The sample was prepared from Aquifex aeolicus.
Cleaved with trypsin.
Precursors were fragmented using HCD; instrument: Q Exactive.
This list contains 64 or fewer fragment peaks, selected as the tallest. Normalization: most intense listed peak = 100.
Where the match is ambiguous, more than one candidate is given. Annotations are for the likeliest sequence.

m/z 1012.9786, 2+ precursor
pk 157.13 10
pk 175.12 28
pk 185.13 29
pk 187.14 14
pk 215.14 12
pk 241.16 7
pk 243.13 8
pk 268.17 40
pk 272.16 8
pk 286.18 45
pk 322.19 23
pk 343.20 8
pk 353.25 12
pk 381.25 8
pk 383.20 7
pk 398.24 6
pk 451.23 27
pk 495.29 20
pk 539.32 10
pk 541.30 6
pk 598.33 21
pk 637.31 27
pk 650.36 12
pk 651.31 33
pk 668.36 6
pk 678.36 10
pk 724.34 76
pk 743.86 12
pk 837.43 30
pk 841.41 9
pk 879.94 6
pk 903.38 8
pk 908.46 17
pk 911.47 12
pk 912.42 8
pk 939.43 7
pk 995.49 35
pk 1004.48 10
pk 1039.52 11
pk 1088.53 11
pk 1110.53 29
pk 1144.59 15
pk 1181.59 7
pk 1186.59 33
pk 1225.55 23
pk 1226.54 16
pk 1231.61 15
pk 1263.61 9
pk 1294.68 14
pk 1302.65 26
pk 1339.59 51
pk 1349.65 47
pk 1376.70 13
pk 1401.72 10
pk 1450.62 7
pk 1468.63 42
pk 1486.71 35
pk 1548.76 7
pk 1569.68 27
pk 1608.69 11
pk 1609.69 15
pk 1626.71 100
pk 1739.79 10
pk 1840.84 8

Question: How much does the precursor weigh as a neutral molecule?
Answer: 2023.943 Da, calculated as (m/z − 1.00728) × 2.

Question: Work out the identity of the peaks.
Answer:
y1: 175.12
y2: 322.19
y3: 451.23
y4: 637.31
y5: 724.34
y6: 837.43
y7: 908.46
y8: 995.49
y9: 1110.53
y10: 1225.55
y11: 1339.59
y12: 1468.63
y13: 1569.68
y14: 1626.71
y15: 1739.79
y16: 1840.84
b2: 185.13
b3: 286.18
y12-H2O: 1450.62
y14-H2O: 1608.69
y14-NH3: 1609.69
y16-NH3++: 912.42
b3-H2O: 268.17
b4-H2O: 381.25
b6-H2O: 539.32
b7-H2O: 668.36
a2: 157.13
precursor-NH3++: 1004.48
TL-CO internal: 187.14
TL internal: 215.14
TLG internal: 272.16
ATLG internal: 343.20

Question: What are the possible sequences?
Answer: IATLGTENDDSAISWEFR, probability 99%

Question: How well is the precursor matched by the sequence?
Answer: From the calculated m/z, 1012.9816, an error of -3.0 ppm follows.

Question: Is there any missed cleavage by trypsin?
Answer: No, none.